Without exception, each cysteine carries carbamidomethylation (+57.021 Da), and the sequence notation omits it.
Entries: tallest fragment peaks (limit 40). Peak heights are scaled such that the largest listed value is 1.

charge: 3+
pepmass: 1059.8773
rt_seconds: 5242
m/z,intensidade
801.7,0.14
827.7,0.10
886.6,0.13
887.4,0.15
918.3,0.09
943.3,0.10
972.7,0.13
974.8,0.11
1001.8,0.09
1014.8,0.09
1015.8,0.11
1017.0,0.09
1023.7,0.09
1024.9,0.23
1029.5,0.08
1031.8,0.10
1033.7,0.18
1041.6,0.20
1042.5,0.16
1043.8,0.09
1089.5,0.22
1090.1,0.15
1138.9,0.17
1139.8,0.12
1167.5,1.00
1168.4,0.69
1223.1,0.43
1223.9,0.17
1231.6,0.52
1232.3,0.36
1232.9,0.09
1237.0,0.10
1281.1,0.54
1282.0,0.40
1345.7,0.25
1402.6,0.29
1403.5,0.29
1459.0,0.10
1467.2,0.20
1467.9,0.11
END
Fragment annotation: y9 1001.8; y19^2 1024.9; y22^2 1167.5; y23^2 1231.6; y24^2 1281.1; y25^2 1345.7; y20^2 or b20^2 1089.5; y26^2 or b26^2 1402.6; y27^2 or b27^2 1467.2
Suggested sequence: MIENEVQGVEYIAVNTDAQ(deam)ALNLSKAEVK
Est. probability: 0.30
Runners-up: MIENEVQGVEYIAVN(deam)TDAQALNLSKAEVK (prob. 0.25); MIENEVQGVEYIAVNTDAQALN(deam)LSKAEVK (prob. 0.20)
Neutral mass: 3176.610 Da

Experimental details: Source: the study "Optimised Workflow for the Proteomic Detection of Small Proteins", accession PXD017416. Sample origin: Bacillus subtilis subsp. subtilis str. 168. Conditions of this sample: strain: 168 trp+; material: cells (intracellular proteins); extract: Arg-C digest; method: LTQ Orbitrap Elite, CID. The spectra were recorded with CID fragmentation. The fragment scans are low resolution (about ±0.5 m/z).